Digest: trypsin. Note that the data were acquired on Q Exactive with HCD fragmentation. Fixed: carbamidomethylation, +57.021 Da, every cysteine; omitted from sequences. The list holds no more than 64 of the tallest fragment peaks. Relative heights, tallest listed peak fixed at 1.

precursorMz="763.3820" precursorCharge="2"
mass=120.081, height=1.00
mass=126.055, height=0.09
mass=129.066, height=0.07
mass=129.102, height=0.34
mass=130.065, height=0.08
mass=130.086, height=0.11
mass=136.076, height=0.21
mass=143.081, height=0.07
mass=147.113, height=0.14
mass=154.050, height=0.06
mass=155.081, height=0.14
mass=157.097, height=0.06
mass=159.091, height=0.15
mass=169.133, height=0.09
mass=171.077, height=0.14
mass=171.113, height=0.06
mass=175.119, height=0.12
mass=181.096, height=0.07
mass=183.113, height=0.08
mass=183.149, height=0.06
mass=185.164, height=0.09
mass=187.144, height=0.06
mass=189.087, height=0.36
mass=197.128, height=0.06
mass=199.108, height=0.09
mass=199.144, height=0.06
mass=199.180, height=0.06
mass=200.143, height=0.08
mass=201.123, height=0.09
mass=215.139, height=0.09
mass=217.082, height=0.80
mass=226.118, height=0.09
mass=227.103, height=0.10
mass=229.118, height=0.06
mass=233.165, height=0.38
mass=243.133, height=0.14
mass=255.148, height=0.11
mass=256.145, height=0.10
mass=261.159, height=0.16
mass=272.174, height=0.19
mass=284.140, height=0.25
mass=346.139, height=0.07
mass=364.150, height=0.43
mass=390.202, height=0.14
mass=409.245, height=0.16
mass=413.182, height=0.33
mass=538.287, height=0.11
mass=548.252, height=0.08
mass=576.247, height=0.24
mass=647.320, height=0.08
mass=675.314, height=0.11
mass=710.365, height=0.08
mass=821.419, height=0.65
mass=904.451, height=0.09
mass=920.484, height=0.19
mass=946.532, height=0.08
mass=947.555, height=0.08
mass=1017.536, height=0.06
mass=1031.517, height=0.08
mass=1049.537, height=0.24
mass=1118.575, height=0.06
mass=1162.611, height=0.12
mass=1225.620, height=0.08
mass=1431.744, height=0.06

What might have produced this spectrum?
SEFIEVPWEYVK [almost certain]

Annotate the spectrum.
y1: 147.11
y3: 409.25
y4: 538.29
y6: 821.42
y7: 920.48
y8: 1049.54
y9: 1162.61
b2: 217.08
b3: 364.15
y1-18: 129.10
y1-17: 130.09
y8-18: 1031.52
b3-18: 346.14
a2: 189.09
int. VP-28: 169.13
int. VP: 197.13
int. EV-28: 201.12
int. IE-28: 215.14
int. EV: 229.12
int. FI-28: 233.17
int. IE: 243.13
int. PW-28: 256.15
int. FI: 261.16
int. PW: 284.14
int. EFI: 390.20
int. PWE: 413.18
int. PWEY: 576.25
int. PWEYV: 675.31
immonium F: 120.08
immonium Y: 136.08
immonium W: 159.09

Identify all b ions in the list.
b2 and b3.

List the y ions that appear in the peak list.
y1, y3, y4, y6, y7, y8 and y9.

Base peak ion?
At m/z 120.081 the ion is immonium F, which denotes the immonium ion of phenylalanine.

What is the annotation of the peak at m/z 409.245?
Ion: y3. m/z: 409.245. Corresponds to the last 3 residues (YVK), charge 1+.